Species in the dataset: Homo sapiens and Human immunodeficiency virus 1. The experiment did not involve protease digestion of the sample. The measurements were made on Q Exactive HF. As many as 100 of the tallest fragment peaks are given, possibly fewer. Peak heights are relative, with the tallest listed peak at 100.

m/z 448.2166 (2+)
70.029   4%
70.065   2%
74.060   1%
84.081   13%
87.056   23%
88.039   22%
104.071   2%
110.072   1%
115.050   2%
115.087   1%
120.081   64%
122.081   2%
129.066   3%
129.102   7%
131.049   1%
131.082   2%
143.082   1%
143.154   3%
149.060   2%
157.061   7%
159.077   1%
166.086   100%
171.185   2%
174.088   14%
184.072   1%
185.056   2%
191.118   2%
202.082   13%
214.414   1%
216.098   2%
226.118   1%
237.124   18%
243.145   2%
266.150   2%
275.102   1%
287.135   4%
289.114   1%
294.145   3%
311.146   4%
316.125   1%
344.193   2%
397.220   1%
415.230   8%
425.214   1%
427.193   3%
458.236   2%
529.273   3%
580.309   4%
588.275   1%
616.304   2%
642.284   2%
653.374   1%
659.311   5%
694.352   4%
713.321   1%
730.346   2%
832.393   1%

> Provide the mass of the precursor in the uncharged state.
That works out to 894.419 Da: (m/z − 1.00728) × 2.

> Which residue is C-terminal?
Residue: phenylalanine (F).

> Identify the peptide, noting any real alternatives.
NSNKSGAAF
Match probability: 0.99
Other possibilities: none

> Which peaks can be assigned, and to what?
166.09 (y1); 120.08 (imm. F); 87.06 (a1); 237.12 (y2); 174.09 (a2); 84.08 (imm. K-NH3); 202.08 (b2); 659.31 (b7); 694.35 (y7); 287.14 (internal SGAA); 580.31 (y6); 129.07 (internal GA); 427.19 (b4-NH3); 216.10 (internal SGA); 344.19 (internal KSGA); 243.15 (internal NK); 642.28 (b7-NH3); 185.06 (b2-NH3); 730.35 (b8); 143.08 (internal AA); 184.07 (b2-H2O); 588.28 (b6); 713.32 (b8-NH3); 115.09 (internal AA-CO); 316.13 (b3)

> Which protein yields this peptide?
Zinc finger protein 181 (ZNF181, Q2M3W8, Homo sapiens), residues 211 to 219; number of other genes with the same peptide: 1.